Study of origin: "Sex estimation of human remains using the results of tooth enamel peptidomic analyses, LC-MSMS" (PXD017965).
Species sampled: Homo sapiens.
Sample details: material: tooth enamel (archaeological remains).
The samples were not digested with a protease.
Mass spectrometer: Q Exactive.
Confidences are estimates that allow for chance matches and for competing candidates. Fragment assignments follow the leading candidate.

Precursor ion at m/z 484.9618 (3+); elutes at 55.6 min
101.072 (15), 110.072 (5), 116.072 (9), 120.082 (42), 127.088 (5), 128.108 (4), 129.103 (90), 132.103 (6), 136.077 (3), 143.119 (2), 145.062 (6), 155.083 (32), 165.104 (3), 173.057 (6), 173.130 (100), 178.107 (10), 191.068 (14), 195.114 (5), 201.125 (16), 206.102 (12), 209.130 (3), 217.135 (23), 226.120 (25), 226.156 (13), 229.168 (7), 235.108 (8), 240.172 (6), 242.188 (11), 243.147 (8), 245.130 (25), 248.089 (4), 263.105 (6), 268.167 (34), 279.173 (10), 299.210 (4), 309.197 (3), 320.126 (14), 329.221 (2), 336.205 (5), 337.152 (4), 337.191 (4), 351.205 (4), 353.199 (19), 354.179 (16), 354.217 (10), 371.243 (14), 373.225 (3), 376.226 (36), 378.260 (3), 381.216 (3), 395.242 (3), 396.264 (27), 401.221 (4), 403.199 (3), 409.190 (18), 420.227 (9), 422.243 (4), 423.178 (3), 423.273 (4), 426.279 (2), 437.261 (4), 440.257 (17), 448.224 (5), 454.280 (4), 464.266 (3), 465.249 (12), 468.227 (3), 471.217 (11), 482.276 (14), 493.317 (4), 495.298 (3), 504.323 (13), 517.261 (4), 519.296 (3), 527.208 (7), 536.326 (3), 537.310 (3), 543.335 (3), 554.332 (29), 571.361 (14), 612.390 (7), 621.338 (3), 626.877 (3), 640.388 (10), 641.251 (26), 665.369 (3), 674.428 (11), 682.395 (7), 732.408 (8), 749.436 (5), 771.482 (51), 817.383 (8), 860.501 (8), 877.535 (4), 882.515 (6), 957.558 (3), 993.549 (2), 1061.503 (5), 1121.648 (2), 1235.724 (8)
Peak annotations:
* 173.130 = a2
* 771.482 = y7
* 120.082 = Imm-F
* 376.226 = y3
* 268.167 = PGL internal
* 554.332 = b5
* 396.264 = PGLK internal
* 354.179 = PQQ internal
* 201.125 = b2
* 101.072 = Imm-Q
* 482.276 = KPQQ internal
* 504.323 = y4
* 674.428 = y6
* 279.173 = y2
* 640.388 = PGLKPF internal
* 354.217 = KPQ internal
* 1235.724 = y11-NH3
* 682.395 = b6
* 132.103 = y1
* 882.515 = y8-NH3
* 299.210 = GLK internal
* 493.317 = PGLKP internal
* 373.225 = KPF internal
* 536.326 = b5-H2O
* 537.310 = b5-NH3
* 665.369 = b6-NH3
* 621.338 = PQQPGL internal
* 626.877 = y11(2+)
* 426.279 = b4
* 329.221 = b3
Sequence: SLKPQQPGLKPFL
Probability correct: 0.90
Elemental formula: C69H113N17O17 | Calculated mass: 1451.8500 Da | Cleavages seen: 10 of 12 | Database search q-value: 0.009 | Protein match: Ameloblastin (AMBN, Q9NP70) | Protein positions: 115-127 | Organism: Homo sapiens | Observed mass: 1451.864 Da